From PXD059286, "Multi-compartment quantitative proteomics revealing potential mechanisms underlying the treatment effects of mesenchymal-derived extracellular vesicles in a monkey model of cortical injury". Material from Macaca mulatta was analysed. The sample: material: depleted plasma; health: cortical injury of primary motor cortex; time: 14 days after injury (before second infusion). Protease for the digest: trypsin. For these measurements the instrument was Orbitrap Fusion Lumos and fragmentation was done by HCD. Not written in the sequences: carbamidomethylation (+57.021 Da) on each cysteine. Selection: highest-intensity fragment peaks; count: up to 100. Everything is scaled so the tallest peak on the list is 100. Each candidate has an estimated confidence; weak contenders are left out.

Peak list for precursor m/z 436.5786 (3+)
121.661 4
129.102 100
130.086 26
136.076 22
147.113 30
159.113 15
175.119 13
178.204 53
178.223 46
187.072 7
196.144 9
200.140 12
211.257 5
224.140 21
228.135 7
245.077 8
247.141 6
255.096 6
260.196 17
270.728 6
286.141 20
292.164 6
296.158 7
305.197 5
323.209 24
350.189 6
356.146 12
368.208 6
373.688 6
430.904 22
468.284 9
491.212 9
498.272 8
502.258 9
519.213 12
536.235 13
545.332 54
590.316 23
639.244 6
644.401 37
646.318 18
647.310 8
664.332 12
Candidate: KDQ[Deamidated]YKVGEVLK (confidence 0.95)
Modified residues: deamidation on Q3
Chemical formula: C59H98N14O19
Calculated mass: 1306.7133 Da
Precursor mass error: +0.5 ppm
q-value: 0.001
Stretches of unproven order: D2-Q3, G7-V9
Ion assignments:
| m/z | ion |
|---|---|
| 129.10 | y1-H2O |
| 130.09 | y1-NH3 |
| 136.08 | immonium Y |
| 147.11 | y1 |
| 187.07 | internal GE |
| 245.08 | internal DQ[Deamidated] |
| 260.20 | y2 |
| 286.14 | internal VGE |
| 292.16 | internal YK |
| 356.15 | b3-NH3 |
| 373.69 | b6-NH3²⁺ |
| 430.90 | precursor-NH3³⁺ |
| 468.28 | y8²⁺ |
| 519.21 | b4-NH3 |
| 536.24 | b4 |
| 545.33 | y5 |
| 590.32 | y10²⁺ |
| 644.40 | y6 |
| 646.32 | b5-H2O |
| 647.31 | b5-NH3 |
| 664.33 | b5 |